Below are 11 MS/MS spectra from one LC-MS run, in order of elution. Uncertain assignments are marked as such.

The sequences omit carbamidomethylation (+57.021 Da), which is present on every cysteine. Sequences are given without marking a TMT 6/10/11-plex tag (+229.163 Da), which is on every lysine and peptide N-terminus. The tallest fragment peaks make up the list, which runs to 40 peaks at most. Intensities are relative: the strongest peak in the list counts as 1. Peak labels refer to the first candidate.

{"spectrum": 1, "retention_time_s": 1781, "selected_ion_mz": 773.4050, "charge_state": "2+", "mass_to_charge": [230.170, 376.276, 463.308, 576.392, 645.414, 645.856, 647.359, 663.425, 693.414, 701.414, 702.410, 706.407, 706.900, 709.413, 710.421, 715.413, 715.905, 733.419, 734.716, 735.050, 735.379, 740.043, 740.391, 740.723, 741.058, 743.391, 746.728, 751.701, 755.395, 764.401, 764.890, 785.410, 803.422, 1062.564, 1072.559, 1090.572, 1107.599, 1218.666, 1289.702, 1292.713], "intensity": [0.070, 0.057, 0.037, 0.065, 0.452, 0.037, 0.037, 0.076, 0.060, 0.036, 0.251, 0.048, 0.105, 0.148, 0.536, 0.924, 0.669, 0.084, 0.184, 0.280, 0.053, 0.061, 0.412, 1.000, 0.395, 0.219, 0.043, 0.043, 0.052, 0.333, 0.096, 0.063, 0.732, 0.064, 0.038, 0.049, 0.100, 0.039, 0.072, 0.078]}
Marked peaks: y1 = 376.276 | y2 = 463.308 | y3 = 576.392 | y4 = 743.391 | b5 = 803.422 | y4-98 = 645.414 | y8-98 = 1062.564 | b5-18 = 785.410 | b8-98 = 1072.559 | parent-18(2+) = 764.401 | parent-17(2+) = 764.890 | cleaved tag = 230.170
Putative peptide: RNTSDS(ph)LSK
Confidence: secure
Source protein: histone acetyltransferase (PF3D7_0416400, C0H4A7)
Observed mass: 1544.795 Da
Order not fixed by the main ion series: R1-D5

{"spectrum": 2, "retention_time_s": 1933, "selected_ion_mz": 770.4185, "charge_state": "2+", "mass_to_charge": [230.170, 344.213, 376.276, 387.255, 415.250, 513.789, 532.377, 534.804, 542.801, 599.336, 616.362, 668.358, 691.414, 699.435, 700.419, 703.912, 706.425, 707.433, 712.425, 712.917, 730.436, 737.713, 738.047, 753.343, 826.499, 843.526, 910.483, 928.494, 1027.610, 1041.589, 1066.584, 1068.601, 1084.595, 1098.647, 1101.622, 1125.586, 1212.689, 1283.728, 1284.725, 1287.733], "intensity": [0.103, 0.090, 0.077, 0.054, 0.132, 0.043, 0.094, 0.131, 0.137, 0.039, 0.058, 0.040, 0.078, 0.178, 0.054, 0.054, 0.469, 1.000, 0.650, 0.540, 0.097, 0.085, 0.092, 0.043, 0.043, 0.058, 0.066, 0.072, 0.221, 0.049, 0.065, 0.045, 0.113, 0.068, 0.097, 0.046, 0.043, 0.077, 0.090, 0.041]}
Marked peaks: y1 = 376.276 | y2 = 532.377 | y7 = 1125.586 | b1 = 344.213 | b2 = 415.250 | b4 = 599.336 | y5-98 = 843.526 | y7-98 = 1027.610 | y8-98 = 1098.647 | b5-98 = 668.358 | b7-98 = 910.483 | b8-98 = 1066.584 | a2 = 387.255 | cleaved tag = 230.170
Putative peptide: NAPSS(ph)IERK
Confidence: probable
Alternative assignments: NAPS(ph)SIERK (outside chance)
Localization is not certain.
Source protein: RRM domain-containing protein (PF3D7_0617300, C6KT14)
Observed mass: 1538.822 Da
Order not fixed by the main ion series: P3-S4, S5-E7

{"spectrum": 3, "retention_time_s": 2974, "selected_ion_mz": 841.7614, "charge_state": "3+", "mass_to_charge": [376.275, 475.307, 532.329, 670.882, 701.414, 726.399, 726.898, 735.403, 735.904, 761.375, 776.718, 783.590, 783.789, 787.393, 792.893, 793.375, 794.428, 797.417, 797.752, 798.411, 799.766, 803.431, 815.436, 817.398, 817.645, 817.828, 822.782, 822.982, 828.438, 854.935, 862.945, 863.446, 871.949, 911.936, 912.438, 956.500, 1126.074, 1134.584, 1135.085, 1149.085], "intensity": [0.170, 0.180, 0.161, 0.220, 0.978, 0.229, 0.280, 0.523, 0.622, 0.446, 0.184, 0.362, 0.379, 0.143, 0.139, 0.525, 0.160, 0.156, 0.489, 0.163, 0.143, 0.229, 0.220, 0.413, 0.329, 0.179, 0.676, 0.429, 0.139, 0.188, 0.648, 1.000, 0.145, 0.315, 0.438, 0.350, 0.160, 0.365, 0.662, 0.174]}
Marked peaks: y1 = 376.275 | y4(2+) = 475.307 | y5(2+) = 532.329 | y7(2+) = 670.882 | y8(2+) = 735.403 | y10(2+) = 828.438 | y11(2+) = 911.936 | b4 = 701.414 | y8-18(2+) = 726.399 | y11-98(2+) = 862.945 | b7-98 = 956.500 | y8-18(2+) isotope = 726.898 | y8(2+) isotope = 735.904 | y11-98(2+) isotope = 863.446 | y11(2+) isotope = 912.438
Putative peptide: RISDS(ph)ADEYNNSEKK
Confidence: probable
Source protein: Nuclear polyadenylated RNA-binding protein NAB2, putative (PF3D7_0623100, C6KT67)
Observed mass: 2522.262 Da
Order not fixed by the main ion series: R1-D4, A6-D7, Y9-N10, S12-K14

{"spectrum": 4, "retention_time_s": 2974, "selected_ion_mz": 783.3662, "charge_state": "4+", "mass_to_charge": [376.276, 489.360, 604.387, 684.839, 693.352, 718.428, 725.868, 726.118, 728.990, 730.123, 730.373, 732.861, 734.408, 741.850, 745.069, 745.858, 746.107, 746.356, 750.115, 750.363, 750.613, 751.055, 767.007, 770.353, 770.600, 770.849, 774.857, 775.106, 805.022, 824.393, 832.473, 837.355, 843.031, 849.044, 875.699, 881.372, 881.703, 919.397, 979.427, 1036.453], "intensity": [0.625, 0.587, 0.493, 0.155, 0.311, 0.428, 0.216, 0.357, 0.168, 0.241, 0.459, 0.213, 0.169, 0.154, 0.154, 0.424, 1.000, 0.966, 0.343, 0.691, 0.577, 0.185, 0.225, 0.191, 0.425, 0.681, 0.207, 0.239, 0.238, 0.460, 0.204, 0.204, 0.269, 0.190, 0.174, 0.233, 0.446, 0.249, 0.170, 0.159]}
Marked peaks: y1 = 376.276 | y2 = 489.360 | y3 = 604.387 | y4 = 718.428 | y5 = 832.473 | y10(2+) = 693.352 | b8(2+) = 732.861 | b14(3+) = 728.990 | b16(3+) = 805.022 | b17(3+) = 843.031 | b18(3+) = 881.372 | y10-17(2+) = 684.839 | b10-98(2+) = 824.393 | b18(3+) isotope = 881.703
Putative peptide: EHIS(ph)SDKENS(ph)PNNNNNNDLK
Confidence: uncertain
Alternative assignments: EHISS(ph)DKENS(ph)PNNNNNNDLK (uncertain)
Localization is not certain.
Source protein: Uncharacterized protein (PF3D7_1366300, A0A5K1K933)
Observed mass: 3129.436 Da

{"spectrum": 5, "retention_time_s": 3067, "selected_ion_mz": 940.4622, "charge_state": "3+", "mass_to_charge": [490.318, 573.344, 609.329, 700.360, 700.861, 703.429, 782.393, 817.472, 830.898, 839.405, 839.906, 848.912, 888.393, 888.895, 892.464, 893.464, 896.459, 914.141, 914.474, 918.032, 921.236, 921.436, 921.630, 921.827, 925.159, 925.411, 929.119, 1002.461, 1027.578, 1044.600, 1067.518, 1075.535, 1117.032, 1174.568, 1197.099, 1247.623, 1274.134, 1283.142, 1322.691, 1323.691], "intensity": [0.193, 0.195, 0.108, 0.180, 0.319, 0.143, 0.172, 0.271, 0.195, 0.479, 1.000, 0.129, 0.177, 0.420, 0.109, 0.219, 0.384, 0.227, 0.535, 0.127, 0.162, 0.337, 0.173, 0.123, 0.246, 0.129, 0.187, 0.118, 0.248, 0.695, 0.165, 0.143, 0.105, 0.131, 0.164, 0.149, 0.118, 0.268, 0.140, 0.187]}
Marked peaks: y2 = 490.318 | y4 = 703.429 | y5 = 817.472 | y7 = 1044.600 | y9 = 1322.691 | b3 = 573.344 | b13(2+) = 888.393 | y7-17 = 1027.578 | b11-98(2+) = 700.360 | b13-98(2+) = 839.405 | y9 isotope = 1323.691
Putative peptide: TIEANTSNRNS(ph)YDQVNNVNK
Confidence: outside chance
Alternative assignments: TIEANT(ph)SNRNSYDQVNNVNK (outside chance); TIEANTS(ph)NRNSYDQVNNVNK (outside chance)
Localization is not certain.
Source protein: Nuclear migration protein nudC (PF3D7_1336800, Q8IDW4)
Observed mass: 2818.365 Da

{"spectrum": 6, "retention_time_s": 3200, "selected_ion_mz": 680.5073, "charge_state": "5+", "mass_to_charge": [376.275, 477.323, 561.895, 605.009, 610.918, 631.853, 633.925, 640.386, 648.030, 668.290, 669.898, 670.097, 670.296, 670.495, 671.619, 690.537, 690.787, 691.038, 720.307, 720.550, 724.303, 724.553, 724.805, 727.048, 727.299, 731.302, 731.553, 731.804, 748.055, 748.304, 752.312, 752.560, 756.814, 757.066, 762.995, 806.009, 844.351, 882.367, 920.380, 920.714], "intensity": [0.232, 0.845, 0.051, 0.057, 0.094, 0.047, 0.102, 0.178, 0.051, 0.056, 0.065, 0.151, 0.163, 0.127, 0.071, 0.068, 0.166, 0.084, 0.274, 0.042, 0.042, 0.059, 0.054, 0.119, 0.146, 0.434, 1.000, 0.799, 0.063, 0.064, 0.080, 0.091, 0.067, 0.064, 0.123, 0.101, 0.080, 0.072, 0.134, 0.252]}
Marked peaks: y1 = 376.275 | y2 = 477.323 | y3 = 640.386 | b16(3+) = 720.307 | b17(3+) = 762.995 | b18(3+) = 806.009 | b19(3+) = 844.351 | b20(3+) = 882.367 | b21(3+) = 920.380 | b21(3+) isotope = 920.714
Putative peptide: STHSHQSDHQNDFS(ph)LQQEDNNYTK
Confidence: outside chance
Alternative assignments: STHS(ph)HQSDHQNDFSLQQEDNNYTK (outside chance); STHSHQS(ph)DHQNDFSLQQEDNNYTK (outside chance); S(ph)THSHQSDHQNDFSLQQEDNNYTK (outside chance)
Localization is not certain.
Source protein: acetate--CoA ligase (PF3D7_0627800, C6KTB4)
Observed mass: 3397.500 Da

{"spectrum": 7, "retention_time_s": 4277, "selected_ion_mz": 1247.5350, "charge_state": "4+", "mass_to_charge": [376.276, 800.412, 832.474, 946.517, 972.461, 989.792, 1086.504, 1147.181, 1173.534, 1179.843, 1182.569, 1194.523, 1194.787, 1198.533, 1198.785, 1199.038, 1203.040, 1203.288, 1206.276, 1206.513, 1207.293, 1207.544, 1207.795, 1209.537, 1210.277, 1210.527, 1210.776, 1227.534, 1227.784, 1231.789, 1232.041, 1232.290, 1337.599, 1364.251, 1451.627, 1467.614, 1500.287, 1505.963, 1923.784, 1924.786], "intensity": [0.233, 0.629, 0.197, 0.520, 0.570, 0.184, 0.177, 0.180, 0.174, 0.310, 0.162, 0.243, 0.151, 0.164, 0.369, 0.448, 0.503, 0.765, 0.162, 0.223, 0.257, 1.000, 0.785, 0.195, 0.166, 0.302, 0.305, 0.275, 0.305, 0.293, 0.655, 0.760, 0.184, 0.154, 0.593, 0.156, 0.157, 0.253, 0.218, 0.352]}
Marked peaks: y1 = 376.276 | y5 = 832.474 | y6 = 946.517 | b5 = 800.412 | b7 = 972.461 | b8 = 1086.504 | b9 = 1173.534 | b11 = 1451.627 | b15 = 1923.784 | b15 isotope = 1924.786
Putative peptide: LNNNDGDNSYDNENDM(ox)INNDYNERHSGNNS(ph)YINNNLDK
Confidence: outside chance
Alternative assignments: LNNNDGDNSYDNENDM(ox)INNDYNERHS(ph)GNNSYINNNLDK (outside chance)
Localization is not certain.
Observed mass: 4986.111 Da

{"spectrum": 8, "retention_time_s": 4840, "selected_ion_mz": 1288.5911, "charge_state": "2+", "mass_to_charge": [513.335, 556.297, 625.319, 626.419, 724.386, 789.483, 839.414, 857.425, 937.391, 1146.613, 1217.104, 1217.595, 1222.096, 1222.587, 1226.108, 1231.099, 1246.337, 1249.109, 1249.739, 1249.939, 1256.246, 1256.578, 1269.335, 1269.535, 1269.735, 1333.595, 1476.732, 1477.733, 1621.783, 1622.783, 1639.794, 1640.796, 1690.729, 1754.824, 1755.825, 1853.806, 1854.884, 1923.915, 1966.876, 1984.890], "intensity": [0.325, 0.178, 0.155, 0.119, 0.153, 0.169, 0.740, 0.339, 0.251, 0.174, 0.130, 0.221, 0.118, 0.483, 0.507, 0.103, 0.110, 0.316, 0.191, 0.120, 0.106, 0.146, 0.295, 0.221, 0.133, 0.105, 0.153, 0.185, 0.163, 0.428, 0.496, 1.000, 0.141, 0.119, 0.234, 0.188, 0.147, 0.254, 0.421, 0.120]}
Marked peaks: y2 = 513.335 | y3 = 626.419 | y4 = 789.483 | y7 = 1146.613 | y10 = 1476.732 | y11 = 1639.794 | y12 = 1754.824 | b2 = 556.297 | b5 = 937.391 | y11-18 = 1621.783 | b3-98 = 625.319 | b4-98 = 724.386 | b5-98 = 839.414 | y10 isotope = 1477.733 | y12 isotope = 1755.825
Putative peptide: YYS(ph)VDYSNENNEYIHK
Confidence: secure
Source protein: Protein CINCH (PF3D7_0407800, Q9U0K8)
Observed mass: 2575.168 Da
Order not fixed by the main ion series: Y1-Y2, S3-V4, S7-E9, N10-E12, H15-K16

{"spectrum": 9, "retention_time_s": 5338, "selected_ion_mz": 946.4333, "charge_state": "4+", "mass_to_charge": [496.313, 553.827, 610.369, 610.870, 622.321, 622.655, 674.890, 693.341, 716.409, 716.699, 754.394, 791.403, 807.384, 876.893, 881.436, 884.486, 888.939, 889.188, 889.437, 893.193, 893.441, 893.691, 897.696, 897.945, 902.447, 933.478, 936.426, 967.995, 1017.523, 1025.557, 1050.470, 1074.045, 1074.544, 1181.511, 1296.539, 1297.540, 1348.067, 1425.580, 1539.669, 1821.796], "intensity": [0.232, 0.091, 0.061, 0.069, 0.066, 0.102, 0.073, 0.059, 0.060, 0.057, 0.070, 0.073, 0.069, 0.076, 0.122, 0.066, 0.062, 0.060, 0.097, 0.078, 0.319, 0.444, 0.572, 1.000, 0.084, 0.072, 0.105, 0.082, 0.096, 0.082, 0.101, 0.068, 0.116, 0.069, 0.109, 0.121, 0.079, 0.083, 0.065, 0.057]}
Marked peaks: y4(2+) = 496.313 | y5(2+) = 553.827 | y6(2+) = 610.369 | y7(2+) = 674.890 | y11(3+) = 622.321 | b4 = 693.341 | b5 = 807.384 | b6 = 936.426 | b7 = 1050.470 | b8 = 1181.511 | b9 = 1296.539 | b10 = 1425.580 | y8-98(2+) = 716.409 | y14-98(2+) = 1074.045 | y6(2+) isotope = 610.870 | y11(3+) isotope = 622.655 | y14-98(2+) isotope = 1074.544 | b9 isotope = 1297.540
Putative peptide: SDFNNENMDELNVS(ph)PTHT(ph)EIDKEEK
Confidence: favoured
Alternative assignments: SDFNNENMDELNVS(ph)PT(ph)HTEIDKEEK (outside chance); SDFNNENMDELNVSPT(ph)HT(ph)EIDKEEK (outside chance)
Localization is not certain.
Source protein: Uncharacterized protein (PF3D7_0825000, C0H4X7)
Observed mass: 3781.704 Da

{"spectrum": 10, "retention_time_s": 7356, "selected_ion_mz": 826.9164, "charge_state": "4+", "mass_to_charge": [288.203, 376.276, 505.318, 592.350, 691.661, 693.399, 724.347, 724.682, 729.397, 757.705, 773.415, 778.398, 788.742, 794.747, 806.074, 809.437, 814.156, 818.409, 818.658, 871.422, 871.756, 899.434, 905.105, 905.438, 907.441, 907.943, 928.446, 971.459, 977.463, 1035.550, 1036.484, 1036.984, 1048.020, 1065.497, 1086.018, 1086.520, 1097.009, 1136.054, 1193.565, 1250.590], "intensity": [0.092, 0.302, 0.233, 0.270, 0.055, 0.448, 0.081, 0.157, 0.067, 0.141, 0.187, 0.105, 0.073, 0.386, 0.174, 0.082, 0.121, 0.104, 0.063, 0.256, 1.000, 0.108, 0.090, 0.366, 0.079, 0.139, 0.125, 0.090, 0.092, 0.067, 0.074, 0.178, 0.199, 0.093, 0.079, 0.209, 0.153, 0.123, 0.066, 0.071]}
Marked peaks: y1 = 376.276 | y2 = 505.318 | y3 = 592.350 | y4 = 693.399 | y7 = 1035.550 | b12(2+) = 907.441 | b14(2+) = 1036.484 | b15(2+) = 1086.018 | b12(2+) isotope = 907.943 | b14(2+) isotope = 1036.984
Putative peptide: KNSNTVDS(ph)SENVEEVVDNLTSEK
Confidence: outside chance
Alternative assignments: KNSNTVDSS(ph)ENVEEVVDNLTSEK (outside chance); KNS(ph)NTVDSSENVEEVVDNLTSEK (outside chance); KNSNT(ph)VDSSENVEEVVDNLTSEK (outside chance)
Localization is not certain.
Source protein: KS1 protein (PF3D7_1441100, Q8IL59)
Observed mass: 3303.636 Da

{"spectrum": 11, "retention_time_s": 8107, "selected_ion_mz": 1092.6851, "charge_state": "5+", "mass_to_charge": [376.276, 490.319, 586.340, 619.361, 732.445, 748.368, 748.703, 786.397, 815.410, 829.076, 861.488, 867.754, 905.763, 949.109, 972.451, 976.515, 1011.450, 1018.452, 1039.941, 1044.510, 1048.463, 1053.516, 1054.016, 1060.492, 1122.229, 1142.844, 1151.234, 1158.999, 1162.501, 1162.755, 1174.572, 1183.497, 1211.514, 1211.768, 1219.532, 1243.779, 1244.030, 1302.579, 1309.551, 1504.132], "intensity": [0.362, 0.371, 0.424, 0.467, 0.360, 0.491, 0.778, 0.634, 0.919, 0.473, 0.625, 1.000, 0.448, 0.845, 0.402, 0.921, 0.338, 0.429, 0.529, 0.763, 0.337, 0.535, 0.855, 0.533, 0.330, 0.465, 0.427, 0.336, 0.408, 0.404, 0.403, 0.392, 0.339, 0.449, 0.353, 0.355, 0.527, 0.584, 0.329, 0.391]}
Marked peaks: y1 = 376.276 | y2 = 490.319 | y3 = 619.361 | y4 = 732.445 | y5 = 861.488 | y6 = 976.515 | b3 = 586.340 | b5 = 815.410 | b13(2+) = 1053.516 | b14(3+) = 748.368 | b16(3+) = 829.076 | b18(3+) = 905.763 | y8-98 = 1174.572 | b13-18(2+) = 1044.510 | b14(3+) isotope = 748.703 | b13(2+) isotope = 1054.016
Putative peptide: LQDNDKHEYENFNHLEDDESTYDDLSYDHFT(ph)DDELENK
Confidence: uncertain
Alternative assignments: LQDNDKHEYENFNHLEDDES(ph)TYDDLSYDHFTDDELENK (outside chance); LQDNDKHEYENFNHLEDDESTYDDLS(ph)YDHFTDDELENK (outside chance); LQDNDKHEYENFNHLEDDEST(ph)YDDLSYDHFTDDELENK (outside chance)
Localization is not certain.
Source protein: RTR1 domain-containing protein, putative (PF3D7_0213900, O96219)
Observed mass: 5458.389 Da

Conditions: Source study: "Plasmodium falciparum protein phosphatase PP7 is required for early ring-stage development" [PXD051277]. The sample was sourced from Plasmodium falciparum 3D7. Sample details: strain: 3D7 DiCre PP7-HA:loxP; material: schizonts (saponin-lysed parasite pellet); medium: RPMI 1640 with Albumax II in human erythrocytes; extract: SMOAC phosphopeptide enrichment, basic reversed-phase fractionation; tmt channels: vehicle (DMSO) vs rapamycin-induced PP7 disruption, 5 each; fraction: fraction 4. The digest was prepared with trypsin. The peptide ions were fragmented by CID; the mass spectrometer was Orbitrap Eclipse.